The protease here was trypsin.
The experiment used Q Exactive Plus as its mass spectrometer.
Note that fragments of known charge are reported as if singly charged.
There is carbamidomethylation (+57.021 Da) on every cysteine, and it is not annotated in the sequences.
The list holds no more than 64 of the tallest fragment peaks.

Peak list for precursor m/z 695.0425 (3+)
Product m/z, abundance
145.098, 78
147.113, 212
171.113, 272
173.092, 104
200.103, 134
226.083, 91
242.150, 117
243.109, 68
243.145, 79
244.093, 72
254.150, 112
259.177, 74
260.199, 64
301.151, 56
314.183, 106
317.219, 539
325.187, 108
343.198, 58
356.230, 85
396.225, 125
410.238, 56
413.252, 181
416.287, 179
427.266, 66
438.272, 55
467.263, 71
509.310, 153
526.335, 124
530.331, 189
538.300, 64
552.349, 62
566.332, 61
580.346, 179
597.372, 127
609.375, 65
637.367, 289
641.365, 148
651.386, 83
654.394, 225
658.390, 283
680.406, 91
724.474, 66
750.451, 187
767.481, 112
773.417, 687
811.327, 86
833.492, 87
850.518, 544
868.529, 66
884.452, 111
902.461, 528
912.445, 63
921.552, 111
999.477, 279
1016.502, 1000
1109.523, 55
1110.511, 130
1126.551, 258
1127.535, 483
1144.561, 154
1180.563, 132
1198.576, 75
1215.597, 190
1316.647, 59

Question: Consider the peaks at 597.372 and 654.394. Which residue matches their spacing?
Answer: Peak-to-peak difference 57.022; matches glycine (G), residue mass 57.021.

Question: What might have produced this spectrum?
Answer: VAAK[Carbamyl]LAGLTAQNEDQNVGIK
Assignment confidence: 90%

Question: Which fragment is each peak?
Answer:
147.113: y1
260.199: y2
317.219: y3
416.287: y4
530.331: y5
658.390: y6
773.417: y7
902.461: y8
1016.502: y9
1144.561: y10
1215.597: y11
1316.647: y12
171.113: b2
242.150: b3
413.252: b4
526.335: b5
597.372: b6
654.394: b7
767.481: b8
868.529: b9
641.365: y6-NH3
884.452: y8-H2O
999.477: y9-NH3
1126.551: y10-H2O
1127.535: y10-NH3
1198.576: y11-NH3
396.225: b4-NH3
509.310: b5-NH3
580.346: b6-NH3
637.367: b7-NH3
750.451: b8-NH3
850.518: b9-H2O
921.552: b10-H2O
145.098: internal TA-CO
173.092: internal TA
200.103: internal AQ
226.083: internal NE-H2O
243.109: internal QN
243.145: internal AK[Carbamyl]
244.093: internal NE
301.151: internal TAQ
314.183: internal AAK[Carbamyl]
343.198: internal AGLT
356.230: internal AK[Carbamyl]L
427.266: internal AAK[Carbamyl]L

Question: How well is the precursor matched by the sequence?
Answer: Calc. m/z 695.0429, error -0.6 ppm.

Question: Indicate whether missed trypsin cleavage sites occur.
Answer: There are none.

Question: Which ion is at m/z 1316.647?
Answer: mz=1316.647; ion=y12; description=the last 12 residues (TAQNEDQNVGIK), charge 1+

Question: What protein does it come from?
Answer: Heat shock protein 60 (hsp60, Q8GC75), residues 14 to 33 (not unique: other genes encoding it, 1).